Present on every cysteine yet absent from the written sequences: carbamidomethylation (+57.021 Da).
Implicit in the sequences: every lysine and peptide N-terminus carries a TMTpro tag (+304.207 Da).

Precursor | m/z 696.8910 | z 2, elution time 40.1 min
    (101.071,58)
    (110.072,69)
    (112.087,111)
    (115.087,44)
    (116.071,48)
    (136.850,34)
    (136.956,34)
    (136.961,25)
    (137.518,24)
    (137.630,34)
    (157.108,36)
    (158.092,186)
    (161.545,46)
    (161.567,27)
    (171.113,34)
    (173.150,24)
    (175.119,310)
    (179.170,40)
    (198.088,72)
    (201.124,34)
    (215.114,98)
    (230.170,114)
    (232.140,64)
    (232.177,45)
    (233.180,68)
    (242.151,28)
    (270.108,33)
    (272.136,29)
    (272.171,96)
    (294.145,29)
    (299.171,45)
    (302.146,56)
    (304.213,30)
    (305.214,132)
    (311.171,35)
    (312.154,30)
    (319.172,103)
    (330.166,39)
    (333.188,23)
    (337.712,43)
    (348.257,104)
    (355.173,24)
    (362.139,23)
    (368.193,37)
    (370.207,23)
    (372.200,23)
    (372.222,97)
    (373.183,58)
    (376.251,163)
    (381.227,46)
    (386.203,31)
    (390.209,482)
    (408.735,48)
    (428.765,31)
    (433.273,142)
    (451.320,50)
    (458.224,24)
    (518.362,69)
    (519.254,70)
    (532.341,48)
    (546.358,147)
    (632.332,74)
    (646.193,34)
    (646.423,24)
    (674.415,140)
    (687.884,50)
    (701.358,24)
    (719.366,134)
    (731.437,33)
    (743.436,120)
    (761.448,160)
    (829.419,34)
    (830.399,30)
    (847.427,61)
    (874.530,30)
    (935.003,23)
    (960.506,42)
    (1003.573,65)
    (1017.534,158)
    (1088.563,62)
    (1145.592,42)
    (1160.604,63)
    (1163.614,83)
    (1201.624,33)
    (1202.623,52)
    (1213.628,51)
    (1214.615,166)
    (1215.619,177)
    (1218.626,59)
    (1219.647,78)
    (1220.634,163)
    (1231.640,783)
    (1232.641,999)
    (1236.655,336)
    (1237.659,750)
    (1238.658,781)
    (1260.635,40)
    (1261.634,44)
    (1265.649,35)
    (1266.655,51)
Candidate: AGLQSLEASGR 99%
Explained intensity: 36%
Bonds covered: 10 of 10
From protein: Target of Myb1 membrane trafficking protein (TOM1, O60784)
Residues: 351-361
Protein's organism: Homo sapiens
Measured neutral mass: 1391.767 Da
Residues whose order the peaks leave open: none
Annotated peaks: Imm-Q (101.071) | Imm-R-NH3 (112.087) | y(1)-H2O (157.108) | y(1)-NH3 (158.092) | y(1) (175.119) | y(2)-NH3 (215.114) | y(2) (232.140) | internal GLQ (299.171) | y(3)-NH3 (302.146) | whole tag (305.214) | internal SLE-H2O (312.154) | y(3) (319.172) | internal SLE (330.166) | a(1) (348.257) | y(4)-H2O (372.200) | y(4)-NH3 (373.183) | b(1) (376.251) | internal GLQS (386.203) | y(4) (390.209) | b(2) (433.273) | internal QSLE (458.224) | a(3) (518.362) | y(5) (519.254) | b(3) (546.358) | y(6) (632.332) | a(4) (646.423) | b(4) (674.415) | precursor-H2O++ (687.884) | y(7)-H2O (701.358) | y(7) (719.366) | b(5)-H2O (743.436) | b(5) (761.448) | y(8)-H2O (829.419) | y(8)-NH3 (830.399) | y(8) (847.427) | b(6) (874.530) | y(9) (960.506) | b(7) (1003.573) | y(10) (1017.534)

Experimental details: Species of origin: Homo sapiens. Conditions of this sample: strain: HEK293; material: cells; fraction: 8. Digestion was done with trypsin. Instrument: Q Exactive, HCD.